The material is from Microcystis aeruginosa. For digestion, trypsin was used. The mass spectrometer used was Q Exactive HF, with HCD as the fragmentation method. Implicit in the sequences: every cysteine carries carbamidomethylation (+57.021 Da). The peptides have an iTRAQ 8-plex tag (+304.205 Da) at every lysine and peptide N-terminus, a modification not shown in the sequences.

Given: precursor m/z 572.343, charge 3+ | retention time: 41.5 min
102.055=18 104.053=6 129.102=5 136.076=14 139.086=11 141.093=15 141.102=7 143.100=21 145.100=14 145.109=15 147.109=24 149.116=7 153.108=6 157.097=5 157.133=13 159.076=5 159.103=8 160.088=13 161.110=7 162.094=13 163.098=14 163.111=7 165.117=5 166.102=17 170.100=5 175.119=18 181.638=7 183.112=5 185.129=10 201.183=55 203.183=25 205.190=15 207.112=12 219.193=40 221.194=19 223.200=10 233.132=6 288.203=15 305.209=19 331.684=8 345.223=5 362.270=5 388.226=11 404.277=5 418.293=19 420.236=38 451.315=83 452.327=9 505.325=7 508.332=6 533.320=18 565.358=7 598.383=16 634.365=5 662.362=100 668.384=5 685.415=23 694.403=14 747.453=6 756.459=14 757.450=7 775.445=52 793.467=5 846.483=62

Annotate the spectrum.
y(1) +K (451.32); y(2) +F (598.38); y(3) +S (685.42); b(1) +D (420.24); b(2) +L (533.32); b(3) +E (662.36); b(4) +L (775.45); b(5) +A (846.48); y(3)-NH3 (668.38); a(2) (505.33); a(3) (634.37); a(4) (747.45); AS internal (159.08); imm E (102.06); tag ion (305.21)

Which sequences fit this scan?
DLELAIASFK
Confidence: 99%